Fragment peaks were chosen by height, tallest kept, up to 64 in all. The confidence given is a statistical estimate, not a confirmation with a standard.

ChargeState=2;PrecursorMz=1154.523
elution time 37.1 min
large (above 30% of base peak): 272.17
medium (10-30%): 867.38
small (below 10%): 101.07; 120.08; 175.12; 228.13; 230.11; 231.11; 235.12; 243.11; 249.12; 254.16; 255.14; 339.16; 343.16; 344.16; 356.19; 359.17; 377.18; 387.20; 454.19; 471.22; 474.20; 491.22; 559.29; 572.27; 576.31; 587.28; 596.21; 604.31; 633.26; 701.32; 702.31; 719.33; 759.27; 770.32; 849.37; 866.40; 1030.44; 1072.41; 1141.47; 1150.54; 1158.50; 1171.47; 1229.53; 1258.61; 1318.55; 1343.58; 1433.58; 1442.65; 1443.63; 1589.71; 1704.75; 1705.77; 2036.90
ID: FTQNLDFVNAQYPHMDDPR - almost certain
PTMs: none; Formula: C102H146N28O32S; Monoisotopic mass: 2307.0379 Da; Intensity explained: 91%; Measured neutral mass: 2307.031 Da; Order taken from the database: F1-T2, M15-D16
Peak labels: y(2) (272.17), y(7) (867.38), y(1) (175.12), y(11) (1343.58), y(8) (1030.44), F immonium (120.08), internal-PHMDD (596.21), Q immonium (101.07), b(4) (491.22), y(12) (1442.65), y(2)-NH3 (255.14), internal-QN (243.11), b(5) (604.31), y(10) (1229.53), b(3)-H2O (359.17), y(14) (1704.75), y(13) (1589.71), y(9) (1158.50), b(6) (719.33), y(2)-H2O (254.16), b(2)-H2O (231.11), y(3) (387.20), internal-TQN (344.16), internal-TQ (230.11), b(6)-NH3 (702.31), internal-NL (228.13), b(3) (377.18), b(7)-NH3 (849.37), y(5) (633.26), internal-QNLD (471.22), b(6)-H2O (701.32), y(9)-NH3 (1141.47), y(6) (770.32), a(5) (576.31), b(4)-NH3 (474.20), internal-QNL (356.19), b(5)-NH3 (587.28), internal-PH (235.12), b(7) (866.40), internal-NLD (343.16), b(2) (249.12), b(10) (1150.54)

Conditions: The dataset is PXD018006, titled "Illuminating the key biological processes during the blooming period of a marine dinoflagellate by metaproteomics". Organism: Prorocentrum donghaiense. Recorded for this sample: material: cells (field phytoplankton); setting: coastal sea, dinoflagellate bloom area; extract: tryptic peptides, high-pH reversed-phase fraction. enzyme=trypsin. Acquisition: HCD on Q Exactive HF.